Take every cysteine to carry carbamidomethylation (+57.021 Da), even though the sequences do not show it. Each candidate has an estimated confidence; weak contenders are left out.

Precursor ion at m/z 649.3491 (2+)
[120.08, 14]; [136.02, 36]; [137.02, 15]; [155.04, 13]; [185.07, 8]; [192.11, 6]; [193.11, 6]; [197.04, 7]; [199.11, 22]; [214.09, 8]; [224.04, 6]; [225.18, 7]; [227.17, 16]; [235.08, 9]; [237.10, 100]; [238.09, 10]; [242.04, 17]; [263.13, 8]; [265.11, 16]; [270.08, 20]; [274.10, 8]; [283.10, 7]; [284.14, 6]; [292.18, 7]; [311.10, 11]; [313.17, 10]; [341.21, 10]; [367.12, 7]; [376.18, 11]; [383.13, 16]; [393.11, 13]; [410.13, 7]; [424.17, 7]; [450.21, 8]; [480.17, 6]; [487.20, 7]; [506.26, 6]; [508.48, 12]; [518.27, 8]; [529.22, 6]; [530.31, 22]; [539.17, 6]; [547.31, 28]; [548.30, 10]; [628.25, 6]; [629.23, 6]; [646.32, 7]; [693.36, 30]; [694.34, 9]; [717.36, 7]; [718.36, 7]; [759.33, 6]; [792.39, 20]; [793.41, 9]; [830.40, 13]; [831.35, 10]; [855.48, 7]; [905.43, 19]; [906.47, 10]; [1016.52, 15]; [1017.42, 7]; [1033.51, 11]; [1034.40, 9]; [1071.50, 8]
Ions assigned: 120.08 = imm(F); 136.02 = imm(Y); 155.04 = y1; 237.10 = a2; 265.11 = b2; 270.08 = y2; 376.18 = b3-17; 383.13 = y3; 393.11 = b3; 506.26 = b4; 530.31 = y4; 693.36 = y5; 694.34 = y5+i; 792.39 = y6; 793.41 = y6+i; 905.43 = y7; 906.47 = y7+i; 1016.52 = y8-17; 1017.42 = y8-17+i; 1033.51 = y8
Interpretation: TYQLVYFLDK[+8.0142], probability 0.99
Molecular formula: C57[13C]6H92N10[15N]2O17; Precursor mass error: -0.7 ppm; Cleavages seen: 8 of 9

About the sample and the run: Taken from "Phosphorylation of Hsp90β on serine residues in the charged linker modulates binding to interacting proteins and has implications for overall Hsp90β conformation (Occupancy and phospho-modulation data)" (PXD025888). Sample source (organism): Homo sapiens. Instrument = Orbitrap Fusion. Fragment tolerance: 0.5 m/z.